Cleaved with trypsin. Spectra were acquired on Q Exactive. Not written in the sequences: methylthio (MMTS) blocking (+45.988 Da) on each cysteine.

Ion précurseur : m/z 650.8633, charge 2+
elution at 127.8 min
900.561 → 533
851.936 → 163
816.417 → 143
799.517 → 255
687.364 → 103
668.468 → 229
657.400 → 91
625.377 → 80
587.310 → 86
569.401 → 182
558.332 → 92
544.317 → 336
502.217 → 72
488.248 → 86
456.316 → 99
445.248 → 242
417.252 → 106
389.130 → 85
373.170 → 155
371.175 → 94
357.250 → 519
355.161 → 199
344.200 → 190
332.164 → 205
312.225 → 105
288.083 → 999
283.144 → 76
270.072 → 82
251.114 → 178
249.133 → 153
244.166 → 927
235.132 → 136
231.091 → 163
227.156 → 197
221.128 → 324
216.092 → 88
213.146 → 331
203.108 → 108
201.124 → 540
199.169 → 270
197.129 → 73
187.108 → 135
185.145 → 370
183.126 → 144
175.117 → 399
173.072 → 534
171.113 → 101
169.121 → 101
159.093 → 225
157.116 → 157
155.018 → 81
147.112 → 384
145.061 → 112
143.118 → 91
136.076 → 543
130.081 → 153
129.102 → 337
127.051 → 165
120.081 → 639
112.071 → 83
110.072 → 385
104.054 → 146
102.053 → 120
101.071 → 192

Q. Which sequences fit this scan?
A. {"GDDITMVLVLPK": "99%"}

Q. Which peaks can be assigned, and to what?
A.
104.054,immonium M
129.102,y1-H2O
145.061,a2
147.112,y1
244.166,y2
270.072,b3-H2O
288.083,b3
332.164,TMV internal
344.200,MVL internal
357.250,y3
445.248,ITMV internal
456.316,y4
502.217,b5
569.401,y5
668.468,y6
799.517,y7
900.561,y8

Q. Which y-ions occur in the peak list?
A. y1, y2, y3, y4, y5, y6, y7 and y8.